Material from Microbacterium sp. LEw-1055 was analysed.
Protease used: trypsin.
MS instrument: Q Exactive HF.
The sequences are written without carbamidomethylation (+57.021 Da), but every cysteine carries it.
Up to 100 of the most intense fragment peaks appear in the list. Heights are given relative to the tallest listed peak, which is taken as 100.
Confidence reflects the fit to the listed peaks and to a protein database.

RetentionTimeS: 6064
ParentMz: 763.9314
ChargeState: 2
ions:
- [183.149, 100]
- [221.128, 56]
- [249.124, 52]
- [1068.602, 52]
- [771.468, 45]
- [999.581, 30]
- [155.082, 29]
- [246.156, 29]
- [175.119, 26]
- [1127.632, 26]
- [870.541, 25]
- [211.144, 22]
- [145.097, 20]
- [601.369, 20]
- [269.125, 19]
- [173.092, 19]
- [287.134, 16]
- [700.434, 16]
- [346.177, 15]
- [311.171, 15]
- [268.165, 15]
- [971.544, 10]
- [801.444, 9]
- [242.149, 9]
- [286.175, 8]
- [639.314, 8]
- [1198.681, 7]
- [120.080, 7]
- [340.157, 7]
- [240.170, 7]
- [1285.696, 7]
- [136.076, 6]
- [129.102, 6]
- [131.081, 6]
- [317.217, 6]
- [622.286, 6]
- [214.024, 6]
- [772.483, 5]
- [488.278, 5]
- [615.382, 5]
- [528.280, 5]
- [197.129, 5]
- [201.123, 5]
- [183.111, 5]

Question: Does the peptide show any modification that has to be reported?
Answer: No, nothing to report.

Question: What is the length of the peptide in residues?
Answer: The peptide has 15 residues.

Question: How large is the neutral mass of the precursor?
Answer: Subtract 1.00728 from the m/z and multiply the result by 2: 1525.848 Da.

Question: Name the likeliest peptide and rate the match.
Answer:
1. AGLSAQEVAVLLEAR, probability 99%

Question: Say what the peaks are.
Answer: 175.119 y1; 242.149 b3; 246.156 y2; 269.125 int SAQ-H2O; 287.134 int SAQ; 311.171 b4-H2O; 488.278 y4; 528.280 b6; 601.369 y5; 639.314 b7-H2O; 700.434 y6; 771.468 y7; 870.541 y8; 999.581 y9; 1127.632 y10; 1198.681 y11; 1285.696 y12
Looks chimeric with: TFPIPGIADNAIGLK, 2+, precursor 763.93. Ions: 249.124 b2; 317.217 y3; 346.177 b3; 615.382 y6; 801.444 y8; 971.544 y10; 1068.602 y11